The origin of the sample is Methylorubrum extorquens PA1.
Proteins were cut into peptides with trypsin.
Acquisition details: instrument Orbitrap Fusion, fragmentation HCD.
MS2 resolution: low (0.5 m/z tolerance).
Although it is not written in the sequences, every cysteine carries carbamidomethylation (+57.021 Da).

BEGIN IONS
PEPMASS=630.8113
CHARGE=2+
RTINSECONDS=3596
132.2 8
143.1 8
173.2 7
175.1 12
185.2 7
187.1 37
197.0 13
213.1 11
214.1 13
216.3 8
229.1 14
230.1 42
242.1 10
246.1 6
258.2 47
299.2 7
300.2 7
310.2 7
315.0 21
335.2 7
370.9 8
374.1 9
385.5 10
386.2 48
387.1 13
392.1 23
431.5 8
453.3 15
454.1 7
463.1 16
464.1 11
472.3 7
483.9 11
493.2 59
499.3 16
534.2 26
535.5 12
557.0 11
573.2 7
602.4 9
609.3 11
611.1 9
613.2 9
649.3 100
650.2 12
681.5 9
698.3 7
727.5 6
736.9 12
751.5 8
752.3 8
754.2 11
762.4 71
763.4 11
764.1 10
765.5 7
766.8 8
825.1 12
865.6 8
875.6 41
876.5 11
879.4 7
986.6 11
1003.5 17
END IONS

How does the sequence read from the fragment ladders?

Precursor m/z = 630.8113, charge = 2+, neutral mass = 1259.608 Da.

Here is the y series, read from the C-terminus and starting from water plus a proton (19.018):
y1 175.1: +156.1 = R
y2 335.2: +160.1 = C(+57.02)
y3 392.1: +56.9 = G
y4 463.1: +71.0 = A
y5 534.2: +71.1 = A
y6 649.3: +115.1 = D
y7 762.4: +113.1 = L/I
y8 875.6: +113.2 = L/I
y9 1003.5: +127.9 = K/Q
Remaining mass between the last y ion and MH+: 257.1 = possibly A + W, or C(+57.02) + P, or E + K/Q, or R + T

Starting from a proton (1.007), the b series reads from the N-terminus:
b2 258.2: +257.2 = possibly A + W, or C(+57.02) + P, or E + K/Q, or R + T
b3 386.2: +128.0 = K/Q
b4 499.3: +113.1 = L/I
b6 727.5: +228.2 = possibly D + L/I, or E + V, or M + P, or N + N

Putting the steps together: [gap 257.2](K/Q)LLDAAGCR. This is not a full sequence. Any L could be I.

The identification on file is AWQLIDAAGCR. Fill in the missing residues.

257.2: AW, 257.116 by calculation
Calculated mass 1259.608 Da; observed 1259.608 Da.

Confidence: firm, 99%
Interpreted peaks:
649.3 y_6
762.4 y_7
493.2 y_9-H2O^2
386.2 b_3
258.2 b_2
230.1 a_2
875.6 y_8
534.2 y_5
392.1 y_3
1003.5 y_9
463.1 y_4
499.3 b_4
387.1 b_3+i
650.2 y_6+i
175.1 y_1
876.5 y_8+i
763.4 y_7+i
374.1 y_3-H2O
335.2 y_2
727.5 b_6